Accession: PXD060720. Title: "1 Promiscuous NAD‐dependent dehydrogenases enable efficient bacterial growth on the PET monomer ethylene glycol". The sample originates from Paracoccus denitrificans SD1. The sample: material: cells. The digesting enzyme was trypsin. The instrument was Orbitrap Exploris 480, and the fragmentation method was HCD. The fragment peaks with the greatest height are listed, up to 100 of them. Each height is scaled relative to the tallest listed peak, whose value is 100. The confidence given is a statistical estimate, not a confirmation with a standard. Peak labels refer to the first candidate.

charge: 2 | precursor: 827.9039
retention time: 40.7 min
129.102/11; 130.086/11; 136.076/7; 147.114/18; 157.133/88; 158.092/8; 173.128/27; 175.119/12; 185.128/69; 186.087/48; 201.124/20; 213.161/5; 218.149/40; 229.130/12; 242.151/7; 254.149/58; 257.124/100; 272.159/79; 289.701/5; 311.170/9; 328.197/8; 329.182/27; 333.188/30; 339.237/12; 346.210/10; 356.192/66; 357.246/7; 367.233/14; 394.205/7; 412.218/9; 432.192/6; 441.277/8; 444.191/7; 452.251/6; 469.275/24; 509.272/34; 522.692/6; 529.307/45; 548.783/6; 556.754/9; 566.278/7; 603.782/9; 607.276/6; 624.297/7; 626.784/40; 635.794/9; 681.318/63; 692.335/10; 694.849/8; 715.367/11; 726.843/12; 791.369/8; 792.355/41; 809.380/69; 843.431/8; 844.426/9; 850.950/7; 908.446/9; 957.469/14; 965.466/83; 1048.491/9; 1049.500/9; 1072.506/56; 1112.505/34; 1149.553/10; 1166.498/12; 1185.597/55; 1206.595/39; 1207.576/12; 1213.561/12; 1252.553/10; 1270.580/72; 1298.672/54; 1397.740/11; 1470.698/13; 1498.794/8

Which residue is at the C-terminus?
Lysine, K.

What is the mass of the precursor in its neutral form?
1653.793 Da = 2 × (m/z − 1.00728).

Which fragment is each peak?
* 147.114 = y1 +K
* 218.149 = y2 +A
* 346.210 = y3 +Q
* 509.272 = y4 +Y
* 624.297 = y5 +D
* 681.318 = y6 +G
* 809.380 = y7 +Q
* 908.446 = y8 +V
* 965.466 = y9 +G
* 1112.505 = y10 +M[+15.9949]
* 556.754 = y10^2+
* 1213.561 = y11 +T
* 607.276 = y11^2+
* 1270.580 = y12 +G
* 635.794 = y12^2+
* 692.335 = y13^2+ +L
* 1470.698 = y14 +S
* 185.128 = b2 +AI
* 272.159 = b3 +S
* 129.102 = y1-H2O
* 130.086 = y1-NH3
* 201.124 = y2-NH3
* 328.197 = y3-H2O
* 329.182 = y3-NH3
* 791.369 = y7-H2O
* 792.355 = y7-NH3
* 1149.553 = y11-CH4SO
* 1252.553 = y12-H2O
* 626.784 = y12-H2O^2+
* 726.843 = y14-H2O^2+
* 254.149 = b3-H2O
* 367.233 = b4-H2O
* 957.469 = b10-NH3
* 157.133 = a2
* 158.092 = internal QG-CO
* 186.087 = internal QG
* 432.192 = internal M[+15.9949]GVQ
* 136.076 = Imm-Y

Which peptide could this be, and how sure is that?
AISLGTM[+15.9949]GVQGDYQAK
Conf.: high, 90%

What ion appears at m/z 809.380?
m/z 809.380 = y7; the last 7 residues (QGDYQAK), charge 1+.

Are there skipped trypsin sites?
None present.